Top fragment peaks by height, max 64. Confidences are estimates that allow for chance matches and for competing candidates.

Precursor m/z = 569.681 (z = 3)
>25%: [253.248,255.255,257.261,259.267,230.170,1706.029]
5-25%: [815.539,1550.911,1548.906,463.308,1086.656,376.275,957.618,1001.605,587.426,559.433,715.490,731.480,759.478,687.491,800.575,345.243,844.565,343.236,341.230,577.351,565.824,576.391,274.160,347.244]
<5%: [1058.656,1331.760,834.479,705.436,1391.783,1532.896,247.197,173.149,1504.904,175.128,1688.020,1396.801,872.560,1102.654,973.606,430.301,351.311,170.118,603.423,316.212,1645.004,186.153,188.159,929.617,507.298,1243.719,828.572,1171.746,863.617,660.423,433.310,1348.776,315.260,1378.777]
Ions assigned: y1 +K(tmt) 376.28; y3 +SN 577.35; b1 +(tmt)-K(tmt) 587.43; b3 +LD 815.54; b8 1331.76; a1 559.43; whole tag 230.17
Sequences that fit:
* (tmt)-K(tmt)LDSLDSNK(tmt) (0.85)
Modifications: a TMT 6/10/11-plex tag on the N-terminus, a TMT 6/10/11-plex tag on K1 and a TMT 6/10/11-plex tag on K9
Monoisotopic mass: 1706.0183 Da
Bond coverage: 4 of 8
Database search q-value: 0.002
From protein: peptidylprolyl isomerase (KIW84_046116, A0A9D4XQM5)
Position in protein: 552-560
Observed mass: 1706.021 Da

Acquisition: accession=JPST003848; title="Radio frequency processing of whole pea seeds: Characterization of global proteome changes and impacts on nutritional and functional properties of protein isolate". Sample organism: Lathyrus oleraceus subsp. oleraceus. Conditions of this sample: material: seed protein isolate. Proteolysis: trypsin. Mass spectrometer used: Q Exactive.